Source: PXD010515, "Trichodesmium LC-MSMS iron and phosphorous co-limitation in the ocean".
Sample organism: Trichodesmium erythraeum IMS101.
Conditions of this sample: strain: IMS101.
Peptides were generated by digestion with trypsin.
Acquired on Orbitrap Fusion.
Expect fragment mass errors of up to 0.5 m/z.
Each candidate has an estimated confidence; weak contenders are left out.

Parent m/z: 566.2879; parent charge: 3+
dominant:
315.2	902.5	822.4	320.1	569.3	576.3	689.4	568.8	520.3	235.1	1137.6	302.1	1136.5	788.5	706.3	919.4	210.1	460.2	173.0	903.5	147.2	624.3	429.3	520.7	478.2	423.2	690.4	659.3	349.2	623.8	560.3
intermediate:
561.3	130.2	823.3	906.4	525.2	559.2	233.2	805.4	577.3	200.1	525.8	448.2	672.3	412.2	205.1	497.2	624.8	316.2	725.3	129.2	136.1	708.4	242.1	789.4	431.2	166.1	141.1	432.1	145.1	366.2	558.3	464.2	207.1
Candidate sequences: {"N(deam)GM(ox)LQPHNVIFNPAK": 0.95}
Theoretical neutral mass: 1695.8403 Da
Precursor error: +0.9 ppm
Cleavages seen: 11 of 14
Species: Trichodesmium erythraeum
Order not fixed by the main ion series: N1-G2, L4-Q5, P13-A14
Peak labels:
  147.2 y(1)
  315.2 y(3)
  429.3 y(4)
  576.3 y(5)
  689.4 y(6)
  788.5 y(7)
  902.5 y(8)
  520.3 y(9)++
  1136.5 y(10)
  569.3 y(10)++
  460.2 y(12)+++
  173.0 b(2)
  320.1 b(3)
  129.2 y(1)-H2O
  200.1 y(2)-H2O
  412.2 y(4)-NH3
  558.3 y(5)-H2O
  302.1 b(3)-H2O
  145.1 a(2)
  577.3 y(5) iso1
  690.4 y(6) iso1
  789.4 y(7) iso1
  903.5 y(8) iso1